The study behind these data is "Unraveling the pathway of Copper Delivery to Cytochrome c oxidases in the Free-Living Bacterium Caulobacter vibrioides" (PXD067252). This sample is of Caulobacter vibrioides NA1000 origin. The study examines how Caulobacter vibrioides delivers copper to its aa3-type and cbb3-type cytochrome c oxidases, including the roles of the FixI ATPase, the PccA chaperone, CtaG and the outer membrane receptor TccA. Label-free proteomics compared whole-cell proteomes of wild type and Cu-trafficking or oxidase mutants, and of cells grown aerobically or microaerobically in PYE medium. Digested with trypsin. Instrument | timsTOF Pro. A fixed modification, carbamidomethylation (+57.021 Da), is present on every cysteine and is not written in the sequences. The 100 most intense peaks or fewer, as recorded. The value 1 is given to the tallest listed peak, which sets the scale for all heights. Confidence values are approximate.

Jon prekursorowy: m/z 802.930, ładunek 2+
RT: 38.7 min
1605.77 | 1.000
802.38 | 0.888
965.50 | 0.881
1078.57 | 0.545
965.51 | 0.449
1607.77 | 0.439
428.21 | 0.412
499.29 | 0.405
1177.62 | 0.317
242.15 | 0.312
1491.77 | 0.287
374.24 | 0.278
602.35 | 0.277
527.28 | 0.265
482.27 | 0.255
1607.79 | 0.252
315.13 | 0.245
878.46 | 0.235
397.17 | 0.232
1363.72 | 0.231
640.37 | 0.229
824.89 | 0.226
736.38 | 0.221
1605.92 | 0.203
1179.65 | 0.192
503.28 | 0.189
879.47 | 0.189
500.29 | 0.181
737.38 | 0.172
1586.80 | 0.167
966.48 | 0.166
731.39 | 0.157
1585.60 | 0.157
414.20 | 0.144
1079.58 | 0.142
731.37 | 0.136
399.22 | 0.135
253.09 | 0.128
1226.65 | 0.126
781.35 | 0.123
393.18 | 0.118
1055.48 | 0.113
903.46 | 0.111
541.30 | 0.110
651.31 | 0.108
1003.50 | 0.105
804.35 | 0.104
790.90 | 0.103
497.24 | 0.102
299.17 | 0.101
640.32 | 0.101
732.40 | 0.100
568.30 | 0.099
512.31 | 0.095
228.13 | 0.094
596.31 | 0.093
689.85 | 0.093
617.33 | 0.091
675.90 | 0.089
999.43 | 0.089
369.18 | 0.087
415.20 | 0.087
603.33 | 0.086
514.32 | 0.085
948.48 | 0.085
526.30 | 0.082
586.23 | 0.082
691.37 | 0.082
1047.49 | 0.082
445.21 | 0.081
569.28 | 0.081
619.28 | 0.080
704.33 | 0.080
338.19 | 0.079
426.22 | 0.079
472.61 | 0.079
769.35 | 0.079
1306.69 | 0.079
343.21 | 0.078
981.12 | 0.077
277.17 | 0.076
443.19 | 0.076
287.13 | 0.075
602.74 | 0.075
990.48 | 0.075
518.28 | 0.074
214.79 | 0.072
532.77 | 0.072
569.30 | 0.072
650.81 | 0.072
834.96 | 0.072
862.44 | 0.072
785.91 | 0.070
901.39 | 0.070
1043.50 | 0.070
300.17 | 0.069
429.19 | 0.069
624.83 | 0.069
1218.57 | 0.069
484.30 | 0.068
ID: LQGEVISFEVEGVAK
ID confidence: confident
Close rivals: n/a
Molecular formula: C72H117N17O24
Monoisotopic mass: 1603.8457 Da
Backbone bonds with an ion: 11 of 14
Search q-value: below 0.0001
Protein match: Uncharacterized protein (CCNA_01142, A0A0H3C7E6)
Species: Caulobacter vibrioides
Fragment matches:
m/z 374.24: y4
m/z 503.28: y5
m/z 602.35: y6
m/z 731.39: y7
m/z 878.46: y8
m/z 965.50: y9
m/z 1078.57: y10
m/z 1177.62: y11
m/z 1306.69: y12
m/z 1363.72: y13
m/z 1491.77: y14
m/z 242.15: b2
m/z 299.17: b3
m/z 428.21: b4
m/z 527.28: b5
m/z 640.37: b6
m/z 1003.50: b9
m/z 948.48: y9-NH3
m/z 499.29: a5
m/z 399.22: internal GEVI
m/z 414.20: internal QGEV
m/z 415.20: internal QGEV isotope
m/z 500.29: a5 isotope
m/z 879.47: y8 isotope